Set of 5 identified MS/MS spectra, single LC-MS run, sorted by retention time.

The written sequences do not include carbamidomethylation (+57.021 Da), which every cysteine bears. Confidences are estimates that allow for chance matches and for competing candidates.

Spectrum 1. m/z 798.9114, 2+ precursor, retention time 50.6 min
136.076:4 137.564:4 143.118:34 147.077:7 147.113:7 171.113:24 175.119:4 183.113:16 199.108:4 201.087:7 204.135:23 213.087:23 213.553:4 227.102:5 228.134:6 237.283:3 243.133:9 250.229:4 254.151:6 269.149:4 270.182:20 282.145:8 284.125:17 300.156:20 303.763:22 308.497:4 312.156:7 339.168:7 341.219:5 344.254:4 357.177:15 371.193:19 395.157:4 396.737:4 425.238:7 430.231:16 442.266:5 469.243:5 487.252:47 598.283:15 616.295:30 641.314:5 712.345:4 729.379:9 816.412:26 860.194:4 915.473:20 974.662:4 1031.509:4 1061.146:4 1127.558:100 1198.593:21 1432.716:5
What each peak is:
mz,ion
147.11,y1 +K
204.14,y2 +G
430.23,y4 +PE
487.25,y5 +G
616.30,y6 +E
729.38,y7 +L
816.41,y8 +S
915.47,y9 +V
1127.56,y11 +PD
1198.59,y12 +A
270.18,b3 +VGI
469.24,y5-H2O
598.28,y6-H2O
712.35,y7-NH3
143.12,GI-CO internal
171.11,GI internal
199.11,PE-CO internal
201.09,EA internal
213.09,PD internal
227.10,PE internal
243.13,IE internal
282.15,GIE-H2O internal
284.13,APD internal
300.16,GIE internal
312.16,PDV internal
371.19,GIEA internal
641.31,PDVSLE internal
Top hit: VGIEAPDVSLEGPEGK
Match confidence: almost certain, 99%
Could also be: -
Modifications: none
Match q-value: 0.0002
Protein: AHNAK nucleoprotein (AHNAK, A0A3Q2HJF2)
Species: Equus caballus

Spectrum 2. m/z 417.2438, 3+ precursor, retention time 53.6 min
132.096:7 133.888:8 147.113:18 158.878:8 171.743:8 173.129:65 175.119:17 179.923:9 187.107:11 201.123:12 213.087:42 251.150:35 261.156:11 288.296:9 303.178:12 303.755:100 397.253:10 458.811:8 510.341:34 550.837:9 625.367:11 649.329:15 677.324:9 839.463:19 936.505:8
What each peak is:
mz,ion
147.11,y1 +K
397.25,y3 +HL
510.34,y4 +L
839.46,y7 +DVD
936.51,y8 +P
201.12,b2 +IS
173.13,a2
677.32,PDVDLH internal
Top hit: ISLPDVDLHLK
Match confidence: almost certain, 99%
Could also be: -
Modifications: none
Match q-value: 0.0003
Protein: AHNAK nucleoprotein (AHNAK, A0A3Q2HJF2)
Species: Equus caballus

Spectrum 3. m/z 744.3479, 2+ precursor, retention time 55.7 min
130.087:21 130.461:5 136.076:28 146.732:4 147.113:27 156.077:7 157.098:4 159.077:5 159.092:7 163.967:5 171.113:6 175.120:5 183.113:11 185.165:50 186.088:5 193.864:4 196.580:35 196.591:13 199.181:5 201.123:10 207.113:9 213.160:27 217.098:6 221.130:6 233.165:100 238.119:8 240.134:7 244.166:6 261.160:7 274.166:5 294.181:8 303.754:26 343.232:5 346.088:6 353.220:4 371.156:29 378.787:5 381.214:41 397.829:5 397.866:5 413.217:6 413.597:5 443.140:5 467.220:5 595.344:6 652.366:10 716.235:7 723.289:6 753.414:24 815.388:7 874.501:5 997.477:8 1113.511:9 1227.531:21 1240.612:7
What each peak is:
mz,ion
147.11,y1 +K
294.18,y2 +F
381.21,y3 +S
595.34,y5 +TI
652.37,y6 +G
753.41,y7 +T
997.48,y9 +DE
1227.53,y11 +DD
261.16,b2 +LF
130.09,y1-NH3
233.17,a2
346.09,DDD internal
Top hit: LFDDDETGTISFK
Match confidence: almost certain, 99%
Could also be: -
Modifications: none
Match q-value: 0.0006

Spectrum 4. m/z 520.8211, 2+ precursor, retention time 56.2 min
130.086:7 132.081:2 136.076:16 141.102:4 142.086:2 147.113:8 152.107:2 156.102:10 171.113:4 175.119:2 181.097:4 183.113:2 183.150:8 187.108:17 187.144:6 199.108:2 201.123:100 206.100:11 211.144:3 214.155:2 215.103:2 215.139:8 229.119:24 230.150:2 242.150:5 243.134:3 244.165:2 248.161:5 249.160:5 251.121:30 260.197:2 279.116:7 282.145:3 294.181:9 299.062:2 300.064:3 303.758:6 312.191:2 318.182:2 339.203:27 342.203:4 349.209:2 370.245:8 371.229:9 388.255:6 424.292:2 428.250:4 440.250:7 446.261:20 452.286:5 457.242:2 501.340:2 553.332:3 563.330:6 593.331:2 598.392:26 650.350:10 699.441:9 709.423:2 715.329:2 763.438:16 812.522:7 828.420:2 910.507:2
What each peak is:
mz,ion
147.11,y1 +K
260.20,y2 +I
388.26,y3 +Q
501.34,y4 +I
598.39,y5 +P
699.44,y6 +T
812.52,y7 +L
229.12,b2 +DI
342.20,b3 +L
130.09,y1-NH3
370.25,y3-H2O
371.23,y3-NH3
763.44,b7-H2O
201.12,a2
171.11,TP-CO internal
181.10,TP-H2O internal
183.15,PI-CO internal
187.14,LT-CO internal
199.11,TP internal
211.14,PI internal
214.16,IQ-CO internal
215.14,LT internal
242.15,IQ internal
294.18,LTP-H2O internal
312.19,LTP internal
339.20,PIQ internal
440.25,TPIQ internal
452.29,PIQI internal
Top hit: DILTPIQIK
Match confidence: almost certain, 99%
Could also be: -
Modifications: none
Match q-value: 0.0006
Protein: Integrin alpha-4 (ITGA4, A0A9L0S500)
Species: Equus caballus
Probable second peptide in the scan: MFLGFPTTK, charge 2, m/z 521.28; its peaks: y2 248.16, b2 279.12, y3 349.21, y4 446.26, y5 593.33, y6 650.35, y8 910.51

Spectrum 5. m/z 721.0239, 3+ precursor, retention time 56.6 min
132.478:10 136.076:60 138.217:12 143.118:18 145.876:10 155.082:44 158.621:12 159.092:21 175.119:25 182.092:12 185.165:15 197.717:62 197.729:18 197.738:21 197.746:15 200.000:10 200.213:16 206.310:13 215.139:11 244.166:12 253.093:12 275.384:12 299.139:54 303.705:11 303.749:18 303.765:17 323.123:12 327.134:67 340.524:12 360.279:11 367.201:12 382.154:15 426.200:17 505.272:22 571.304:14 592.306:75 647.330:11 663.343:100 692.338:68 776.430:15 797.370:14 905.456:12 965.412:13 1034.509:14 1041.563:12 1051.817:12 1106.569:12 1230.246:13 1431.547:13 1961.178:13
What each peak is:
mz,ion
175.12,y1 +R
505.27,y5
592.31,y6 +S
663.34,y7 +A
776.43,y8 +L
905.46,y9 +E
1034.51,y10 +E
182.09,b2-H2O
797.37,b7-NH3
Top hit: QADLEKEELAEELASSVSGR
Match confidence: highly likely, 90%
Could also be: -
Modifications: none
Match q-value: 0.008
Protein: Myosin-11 (MYH11, A0A5F5PQB1)
Species: Equus caballus

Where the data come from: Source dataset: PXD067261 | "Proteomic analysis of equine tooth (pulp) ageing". Sample species: Equus caballus. Recorded for this sample: material: dental pulp of cheek tooth; extract: guanidine hydrochloride extract. Cleavage enzyme: trypsin. Note that the instrument was Q Exactive HF.